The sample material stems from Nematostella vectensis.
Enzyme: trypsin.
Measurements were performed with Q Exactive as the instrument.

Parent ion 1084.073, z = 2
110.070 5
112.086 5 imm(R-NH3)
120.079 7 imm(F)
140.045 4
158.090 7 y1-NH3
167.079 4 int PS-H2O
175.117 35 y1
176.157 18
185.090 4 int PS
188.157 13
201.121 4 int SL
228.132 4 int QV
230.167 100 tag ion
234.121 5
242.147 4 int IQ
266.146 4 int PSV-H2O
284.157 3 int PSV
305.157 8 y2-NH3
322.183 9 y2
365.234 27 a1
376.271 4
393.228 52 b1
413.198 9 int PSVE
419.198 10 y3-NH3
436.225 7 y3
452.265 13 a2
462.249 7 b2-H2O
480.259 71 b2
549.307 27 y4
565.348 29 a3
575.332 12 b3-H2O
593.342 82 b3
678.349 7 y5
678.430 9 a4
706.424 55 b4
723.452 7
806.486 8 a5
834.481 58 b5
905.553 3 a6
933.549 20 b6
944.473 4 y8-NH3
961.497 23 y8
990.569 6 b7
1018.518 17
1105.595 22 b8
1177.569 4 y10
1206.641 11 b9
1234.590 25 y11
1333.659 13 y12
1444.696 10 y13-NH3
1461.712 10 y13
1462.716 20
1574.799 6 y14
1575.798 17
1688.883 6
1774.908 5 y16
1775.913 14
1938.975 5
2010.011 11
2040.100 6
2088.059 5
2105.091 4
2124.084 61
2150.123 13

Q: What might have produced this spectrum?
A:
#1 [+229.1629]-YSLIQVGDTPSVELNFR (very high, 99%)